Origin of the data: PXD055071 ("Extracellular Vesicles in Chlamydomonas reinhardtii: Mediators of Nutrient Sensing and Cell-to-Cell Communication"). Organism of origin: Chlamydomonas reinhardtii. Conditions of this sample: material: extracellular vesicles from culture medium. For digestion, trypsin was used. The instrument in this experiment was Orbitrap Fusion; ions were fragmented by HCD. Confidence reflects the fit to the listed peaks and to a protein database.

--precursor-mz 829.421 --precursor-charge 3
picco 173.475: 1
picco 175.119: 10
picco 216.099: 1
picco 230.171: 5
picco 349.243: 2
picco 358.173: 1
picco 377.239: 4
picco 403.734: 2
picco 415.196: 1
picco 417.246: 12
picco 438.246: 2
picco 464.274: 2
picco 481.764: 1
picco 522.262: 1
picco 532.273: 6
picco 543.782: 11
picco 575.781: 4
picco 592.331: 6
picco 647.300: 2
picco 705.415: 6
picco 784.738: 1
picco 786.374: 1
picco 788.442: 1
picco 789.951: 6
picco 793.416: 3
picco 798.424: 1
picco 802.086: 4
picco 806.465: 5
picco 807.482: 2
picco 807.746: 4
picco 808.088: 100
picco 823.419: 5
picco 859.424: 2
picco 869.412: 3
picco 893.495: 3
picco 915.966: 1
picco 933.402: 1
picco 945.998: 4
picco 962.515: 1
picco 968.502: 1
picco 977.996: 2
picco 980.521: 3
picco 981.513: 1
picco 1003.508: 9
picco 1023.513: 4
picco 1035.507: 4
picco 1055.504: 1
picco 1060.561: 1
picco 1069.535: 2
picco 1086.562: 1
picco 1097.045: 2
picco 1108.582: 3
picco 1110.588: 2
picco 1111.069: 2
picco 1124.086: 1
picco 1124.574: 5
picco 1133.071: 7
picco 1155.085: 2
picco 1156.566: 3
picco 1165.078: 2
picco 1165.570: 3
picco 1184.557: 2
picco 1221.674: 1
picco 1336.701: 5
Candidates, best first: {"(+229.16)-FSQLTSSQLDTVM(+15.99)RDDLER": 0.99}
Molecular formula: C101[13C]4H173N28[15N]O38S; Calculated mass: 2485.2322 Da; Share of listed intensity explained: 72%
Annotation: 175.12 -> y1, 230.17 -> intact tag, 349.24 -> a1, 377.24 -> b1, 417.25 -> y3, 464.27 -> b2, 532.27 -> y4, 543.78 -> y9-CH4SO^2, 575.78 -> y9^2, 592.33 -> b3, 647.30 -> y5, 705.42 -> b4, 786.37 -> y6-NH3, 806.47 -> b5, 808.09 -> p-CH4SO^3, 823.42 -> p-H2O^3, 893.50 -> b6, 933.40 -> y7-NH3, 962.52 -> b7-H2O, 978.00 -> b15^2, 980.52 -> b7, 1023.51 -> y18-CH4SO^2, 1035.51 -> b16^2, 1055.50 -> y18^2, 1086.56 -> y9-CH4SO, 1108.58 -> b8, 1156.57 -> b18^2, 1221.67 -> b9, 1336.70 -> b10